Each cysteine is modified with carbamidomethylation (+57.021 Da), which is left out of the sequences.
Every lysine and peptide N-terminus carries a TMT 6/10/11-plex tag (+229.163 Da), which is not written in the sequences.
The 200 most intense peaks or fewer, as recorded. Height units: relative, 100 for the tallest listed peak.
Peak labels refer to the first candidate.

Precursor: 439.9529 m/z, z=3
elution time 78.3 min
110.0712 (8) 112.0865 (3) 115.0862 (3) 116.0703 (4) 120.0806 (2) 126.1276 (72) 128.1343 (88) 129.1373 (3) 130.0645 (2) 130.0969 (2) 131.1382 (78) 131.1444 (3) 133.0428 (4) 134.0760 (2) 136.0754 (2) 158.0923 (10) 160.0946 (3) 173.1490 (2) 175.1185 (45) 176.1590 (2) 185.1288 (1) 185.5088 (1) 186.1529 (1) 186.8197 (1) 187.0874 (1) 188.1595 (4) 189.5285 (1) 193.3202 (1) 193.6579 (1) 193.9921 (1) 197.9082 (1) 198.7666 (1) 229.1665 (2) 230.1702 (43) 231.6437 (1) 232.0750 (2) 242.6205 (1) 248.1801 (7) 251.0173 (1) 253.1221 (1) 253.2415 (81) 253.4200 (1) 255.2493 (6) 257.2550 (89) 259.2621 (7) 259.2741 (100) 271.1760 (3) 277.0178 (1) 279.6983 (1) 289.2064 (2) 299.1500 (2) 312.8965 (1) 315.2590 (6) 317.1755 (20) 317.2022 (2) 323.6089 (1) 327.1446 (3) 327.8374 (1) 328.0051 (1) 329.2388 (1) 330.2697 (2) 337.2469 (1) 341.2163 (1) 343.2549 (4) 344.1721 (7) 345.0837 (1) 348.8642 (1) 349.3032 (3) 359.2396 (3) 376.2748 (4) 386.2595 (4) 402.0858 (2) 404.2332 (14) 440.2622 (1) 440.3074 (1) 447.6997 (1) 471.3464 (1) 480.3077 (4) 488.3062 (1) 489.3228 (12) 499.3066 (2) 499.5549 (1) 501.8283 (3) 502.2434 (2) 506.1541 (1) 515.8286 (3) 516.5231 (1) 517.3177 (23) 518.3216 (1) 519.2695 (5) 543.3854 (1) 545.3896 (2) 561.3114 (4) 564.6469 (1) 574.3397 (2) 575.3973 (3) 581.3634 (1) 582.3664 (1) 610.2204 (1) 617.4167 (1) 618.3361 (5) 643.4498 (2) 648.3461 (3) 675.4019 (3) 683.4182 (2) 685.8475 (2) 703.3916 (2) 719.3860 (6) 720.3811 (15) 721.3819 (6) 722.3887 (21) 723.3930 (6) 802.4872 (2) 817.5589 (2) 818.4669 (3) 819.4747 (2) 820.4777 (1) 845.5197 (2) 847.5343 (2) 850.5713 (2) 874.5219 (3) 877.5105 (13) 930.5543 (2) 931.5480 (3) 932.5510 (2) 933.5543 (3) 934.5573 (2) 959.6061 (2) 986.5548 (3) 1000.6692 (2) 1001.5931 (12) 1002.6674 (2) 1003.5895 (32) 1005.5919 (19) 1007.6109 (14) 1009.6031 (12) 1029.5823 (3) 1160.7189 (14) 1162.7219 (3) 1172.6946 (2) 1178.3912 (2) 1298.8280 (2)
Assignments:
112.0865 R-NH3 immonium
126.1276 reporter
128.1343 reporter
129.1373 reporter
131.1382 reporter
131.1444 reporter
133.0428 C(cam) immonium
158.0923 y1-NH3
175.1185 y1
230.1702 cleaved tag
271.1760 y2-NH3
315.2590 a1
343.2549 b1
359.2396 y3
480.3077 b4²⁺
488.3062 y6²⁺
502.2434 y4-NH3
515.8286 b5²⁺
519.2695 y4
618.3361 y5
959.6061 b4
Sequence: IKVCALR (strong)
Mods: only the fixed ones | Formula: C53[13C]8H110N14[15N]2O13S | Calculated mass: 1316.8368 Da | Precursor error: +0.0 ppm | Bond coverage: 6 of 6 | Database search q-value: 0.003 | Source protein: Large subunit ribosomal protein L18e (MGAL_10B006662, A0A8B6FZD9) | Residues the ladder does not order: none

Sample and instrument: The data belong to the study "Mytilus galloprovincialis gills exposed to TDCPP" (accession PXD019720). The sample comes from Mytilus galloprovincialis. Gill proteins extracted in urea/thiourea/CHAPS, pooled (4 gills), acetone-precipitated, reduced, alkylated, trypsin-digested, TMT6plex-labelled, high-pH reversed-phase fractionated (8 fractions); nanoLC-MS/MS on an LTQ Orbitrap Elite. Experimental condition: run type: fraction series; material: gills; mixed conditions: control, solvent control (acetone) and TDCPP 10 µg/L at 7 and 28 days; extract: high pH reversed-phase peptide fraction; fraction: fraction 8. The proteins had been digested by trypsin. Measured on LTQ Orbitrap Elite.